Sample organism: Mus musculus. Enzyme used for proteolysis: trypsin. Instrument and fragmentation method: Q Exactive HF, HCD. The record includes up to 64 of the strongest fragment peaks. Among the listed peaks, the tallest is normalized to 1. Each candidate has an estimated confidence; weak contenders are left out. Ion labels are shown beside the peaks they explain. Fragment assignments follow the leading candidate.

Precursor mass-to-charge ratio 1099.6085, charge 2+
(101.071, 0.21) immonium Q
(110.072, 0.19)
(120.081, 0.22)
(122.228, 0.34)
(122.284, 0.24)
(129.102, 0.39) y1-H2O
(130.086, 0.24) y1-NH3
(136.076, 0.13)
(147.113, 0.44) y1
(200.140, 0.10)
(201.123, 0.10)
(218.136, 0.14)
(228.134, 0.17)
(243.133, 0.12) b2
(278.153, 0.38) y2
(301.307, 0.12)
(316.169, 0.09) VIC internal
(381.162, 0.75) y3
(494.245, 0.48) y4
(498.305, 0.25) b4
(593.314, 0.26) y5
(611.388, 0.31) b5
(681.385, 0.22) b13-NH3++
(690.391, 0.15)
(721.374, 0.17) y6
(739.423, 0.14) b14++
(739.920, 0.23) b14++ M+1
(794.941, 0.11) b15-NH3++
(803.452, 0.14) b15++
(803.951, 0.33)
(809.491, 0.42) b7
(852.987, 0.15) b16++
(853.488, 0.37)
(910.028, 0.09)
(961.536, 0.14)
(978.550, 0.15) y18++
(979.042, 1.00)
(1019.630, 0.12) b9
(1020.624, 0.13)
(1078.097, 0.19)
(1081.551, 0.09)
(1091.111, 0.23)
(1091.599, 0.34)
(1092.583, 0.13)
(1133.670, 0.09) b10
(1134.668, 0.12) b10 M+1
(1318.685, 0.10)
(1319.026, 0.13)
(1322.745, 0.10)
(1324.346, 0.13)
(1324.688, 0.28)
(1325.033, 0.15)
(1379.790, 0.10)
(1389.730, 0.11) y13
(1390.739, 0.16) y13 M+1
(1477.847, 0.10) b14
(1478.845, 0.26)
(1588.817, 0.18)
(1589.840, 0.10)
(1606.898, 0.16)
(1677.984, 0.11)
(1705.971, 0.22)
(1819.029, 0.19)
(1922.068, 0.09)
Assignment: IEVRIPTPLNTSGVQVICMK [99%]
PTMs: none | Monoisotopic mass: 2197.1963 Da | Intensity explained: 47% | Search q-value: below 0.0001 | Protein match: AP-2 complex subunit mu (Ap2m1, P84091) | Taxon: Mus musculus | Order taken from the database: I1-E2, V3-R4, P6-T7, P8-L9, T11-V14